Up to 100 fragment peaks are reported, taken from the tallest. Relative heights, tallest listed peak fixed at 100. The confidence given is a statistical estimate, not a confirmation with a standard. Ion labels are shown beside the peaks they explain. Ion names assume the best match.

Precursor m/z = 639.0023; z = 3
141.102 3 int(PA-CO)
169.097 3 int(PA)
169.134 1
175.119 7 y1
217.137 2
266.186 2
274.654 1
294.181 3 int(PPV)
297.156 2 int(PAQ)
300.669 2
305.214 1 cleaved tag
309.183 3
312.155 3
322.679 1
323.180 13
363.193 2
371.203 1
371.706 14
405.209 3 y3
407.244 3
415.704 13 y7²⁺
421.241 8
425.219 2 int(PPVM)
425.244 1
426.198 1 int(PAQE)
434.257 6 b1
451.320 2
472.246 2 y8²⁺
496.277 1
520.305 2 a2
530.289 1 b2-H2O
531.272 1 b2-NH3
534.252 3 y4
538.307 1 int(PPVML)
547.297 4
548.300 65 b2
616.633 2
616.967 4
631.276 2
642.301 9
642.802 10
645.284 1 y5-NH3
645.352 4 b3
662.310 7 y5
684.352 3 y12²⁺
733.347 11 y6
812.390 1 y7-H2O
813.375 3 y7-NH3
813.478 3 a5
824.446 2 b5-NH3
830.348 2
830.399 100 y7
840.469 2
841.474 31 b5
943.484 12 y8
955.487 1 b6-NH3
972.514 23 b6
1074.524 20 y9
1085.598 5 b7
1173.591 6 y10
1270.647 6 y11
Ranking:
1. [+304.2071]-ENPPVMLPAQETER, 99%
Modified residues: a TMTpro tag on the N-terminus | Calculated monoisotopic mass: 1913.9842 Da | Share of listed intensity explained: 79% | Protein: Chaperone Ric-8A (Ric8a, Q3TIR3) | Position in protein: 206-219 | Organism: Mus musculus | Observed mass: 1913.985 Da

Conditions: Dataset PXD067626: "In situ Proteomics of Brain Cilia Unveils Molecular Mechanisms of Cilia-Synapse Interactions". Biological source: Mus musculus. The sample: extract: streptavidin-enriched biotinylated proteins; fraction: fraction 3. Digestion was done with trypsin. The experiment used HCD for fragmentation.